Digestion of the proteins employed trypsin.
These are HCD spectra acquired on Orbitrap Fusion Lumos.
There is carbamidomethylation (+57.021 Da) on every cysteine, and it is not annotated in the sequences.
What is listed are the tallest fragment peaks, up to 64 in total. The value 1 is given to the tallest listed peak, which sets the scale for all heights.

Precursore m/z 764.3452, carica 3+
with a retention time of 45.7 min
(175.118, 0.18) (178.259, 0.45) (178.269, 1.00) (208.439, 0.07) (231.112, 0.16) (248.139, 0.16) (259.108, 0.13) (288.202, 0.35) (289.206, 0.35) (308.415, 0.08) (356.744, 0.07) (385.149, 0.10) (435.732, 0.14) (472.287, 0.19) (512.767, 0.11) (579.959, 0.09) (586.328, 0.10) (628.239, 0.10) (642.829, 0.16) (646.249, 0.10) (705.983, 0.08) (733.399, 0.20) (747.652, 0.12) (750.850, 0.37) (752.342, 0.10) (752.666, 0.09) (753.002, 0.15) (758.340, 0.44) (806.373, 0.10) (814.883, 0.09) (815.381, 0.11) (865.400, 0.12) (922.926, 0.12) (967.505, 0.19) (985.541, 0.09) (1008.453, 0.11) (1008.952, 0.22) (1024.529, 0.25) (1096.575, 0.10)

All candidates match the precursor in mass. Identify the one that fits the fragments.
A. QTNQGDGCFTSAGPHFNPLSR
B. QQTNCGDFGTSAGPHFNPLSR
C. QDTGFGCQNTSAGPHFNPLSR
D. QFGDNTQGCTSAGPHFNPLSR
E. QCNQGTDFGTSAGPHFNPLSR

Option D.

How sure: 0.99
Fragment annotation: 175.118 (y1); 472.287 (y4); 586.328 (y5); 733.399 (y6); 435.732 (y7++); 967.505 (y8); 1024.529 (y9); 512.767 (y9++); 750.850 (y14++); 814.883 (y15++); 865.400 (y16++); 1008.453 (y19++); 806.373 (y15-NH3++); 259.108 (b2-NH3); 646.249 (b6-NH3); 248.139 (a2); 758.340 (precursor-H2O+++); 815.381 (y15++ 13C); 1008.952 (y19++ 13C)